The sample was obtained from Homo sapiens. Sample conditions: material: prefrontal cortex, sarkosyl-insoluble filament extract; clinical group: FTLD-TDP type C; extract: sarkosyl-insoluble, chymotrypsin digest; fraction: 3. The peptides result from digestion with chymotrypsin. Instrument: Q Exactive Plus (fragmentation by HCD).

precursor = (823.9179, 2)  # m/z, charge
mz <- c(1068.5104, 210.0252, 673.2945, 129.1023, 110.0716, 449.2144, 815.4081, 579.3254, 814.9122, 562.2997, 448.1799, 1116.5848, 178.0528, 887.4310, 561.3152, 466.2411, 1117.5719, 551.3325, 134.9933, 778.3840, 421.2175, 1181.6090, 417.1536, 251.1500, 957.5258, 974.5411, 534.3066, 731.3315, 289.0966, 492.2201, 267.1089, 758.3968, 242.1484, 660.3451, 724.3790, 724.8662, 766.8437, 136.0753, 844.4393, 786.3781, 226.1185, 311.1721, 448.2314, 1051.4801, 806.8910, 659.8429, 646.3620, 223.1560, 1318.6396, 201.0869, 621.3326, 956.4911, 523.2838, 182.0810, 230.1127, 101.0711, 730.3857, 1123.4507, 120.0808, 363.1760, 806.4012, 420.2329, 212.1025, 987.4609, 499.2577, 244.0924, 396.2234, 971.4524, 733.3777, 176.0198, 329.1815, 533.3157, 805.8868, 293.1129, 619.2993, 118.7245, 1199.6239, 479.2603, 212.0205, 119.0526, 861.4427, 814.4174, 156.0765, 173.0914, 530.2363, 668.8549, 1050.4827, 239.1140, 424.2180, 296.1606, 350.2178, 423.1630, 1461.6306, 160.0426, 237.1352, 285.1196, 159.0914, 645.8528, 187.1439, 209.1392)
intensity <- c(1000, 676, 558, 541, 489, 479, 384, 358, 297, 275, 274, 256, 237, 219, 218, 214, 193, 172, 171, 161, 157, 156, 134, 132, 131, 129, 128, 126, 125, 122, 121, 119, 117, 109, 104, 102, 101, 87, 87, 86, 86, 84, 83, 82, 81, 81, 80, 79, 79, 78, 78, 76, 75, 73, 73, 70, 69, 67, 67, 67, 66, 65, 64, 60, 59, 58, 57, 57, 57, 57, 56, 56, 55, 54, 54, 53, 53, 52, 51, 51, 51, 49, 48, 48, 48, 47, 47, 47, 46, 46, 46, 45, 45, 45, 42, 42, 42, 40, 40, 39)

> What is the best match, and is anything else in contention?
QTVHLPGQLPQHEY
Assignment confidence: very strong

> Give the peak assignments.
[(101.0711, "a1"), (110.0716, "imm H"), (136.0753, "imm Y"), (182.0810, "y1"), (209.1392, "int(VH-28)"), (212.1025, "b2-18"), (223.1560, "int(HL-28)"), (226.1185, "int(PQ)"), (230.1127, "b2"), (237.1352, "int(VH)"), (239.1140, "int(HE-28)"), (242.1484, "int(QL)"), (251.1500, "int(HL)"), (267.1089, "int(HE)"), (293.1129, "y2-18"), (311.1721, "b3-18"), (329.1815, "b3"), (350.2178, "int(VHL)"), (363.1760, "int(PQH)"), (396.2234, "int(LPGQ)"), (448.1799, "y3"), (448.2314, "b4-18"), (449.2144, "b4-17"), (466.2411, "b4"), (479.2603, "b9-17(2+)"), (492.2201, "int(PQHE)"), (551.3325, "a5"), (561.3152, "b5-18"), (562.2997, "b5-17"), (579.3254, "b5"), (621.3326, "int(PGQLPQ)"), (660.3451, "b12-17(2+)"), (668.8549, "b12(2+)"), (673.2945, "y5"), (724.3790, "b13-18(2+)"), (724.8662, "b13-17(2+)"), (733.3777, "b13(2+)"), (786.3781, "y6"), (814.9122, "parent-18(2+)"), (815.4081, "parent-17(2+)"), (844.4393, "b8-17"), (861.4427, "b8"), (957.5258, "b9-17"), (971.4524, "y8"), (974.5411, "b9"), (1050.4827, "y9-18"), (1051.4801, "y9-17"), (1068.5104, "y9"), (1181.6090, "y10"), (1318.6396, "y11")]

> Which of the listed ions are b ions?
b2, b3, b4, b5, b8, b9, b12 and b13.

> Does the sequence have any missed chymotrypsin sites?
Zero.